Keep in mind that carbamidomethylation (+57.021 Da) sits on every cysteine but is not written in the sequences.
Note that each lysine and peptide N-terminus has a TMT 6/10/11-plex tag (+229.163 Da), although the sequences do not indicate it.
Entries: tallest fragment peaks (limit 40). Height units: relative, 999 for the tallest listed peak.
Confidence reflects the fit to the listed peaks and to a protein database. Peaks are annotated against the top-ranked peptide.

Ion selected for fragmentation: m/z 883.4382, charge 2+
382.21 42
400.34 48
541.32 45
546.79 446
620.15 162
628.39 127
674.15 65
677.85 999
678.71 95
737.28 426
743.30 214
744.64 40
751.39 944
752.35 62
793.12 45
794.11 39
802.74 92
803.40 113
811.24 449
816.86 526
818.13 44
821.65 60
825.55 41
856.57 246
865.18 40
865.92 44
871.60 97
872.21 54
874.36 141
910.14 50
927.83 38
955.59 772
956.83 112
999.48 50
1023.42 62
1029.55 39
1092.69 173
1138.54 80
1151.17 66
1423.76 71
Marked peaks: 674.15 y5, 811.24 y6, 1023.42 y8, 1138.54 y9, 1423.76 y12, 400.34 b2, 628.39 b4, 743.30 b5, 856.57 b6, 955.59 b7, 1092.69 b8, 546.79 b8++, 677.85 b10++, 751.39 b11++, 816.86 b12++, 382.21 b2-H2O, 874.36 prec-H2O++
Match: IGIDDLVHFDFMD
Posterior probability: 99%
Other contenders: n/a
Elemental formula: C78[13C]4H121N16[15N]O24S
Monoisotopic mass: 1764.8596 Da
Share of listed intensity explained: 74%
Bonds covered: 10 of 12
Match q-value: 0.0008
From protein: RNA helicase (PAPYR_278, A0ABQ8UVB4)
Precursor neutral mass: 1764.862 Da
Cleavage: one end was not made by the enzyme
Residues the ladder does not order: I3-D4, F9-D10

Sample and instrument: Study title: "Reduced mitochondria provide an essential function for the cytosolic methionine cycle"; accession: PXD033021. The biological source of the sample is Paratrimastix pyriformis. Recorded for this sample: material: cells; tmt channels: differential centrifugation subcellular fractions (LOPIT). The digesting enzyme was trypsin. Recorded with CID fragmentation (instrument: Orbitrap Fusion). Fragment tolerance: 0.5 m/z.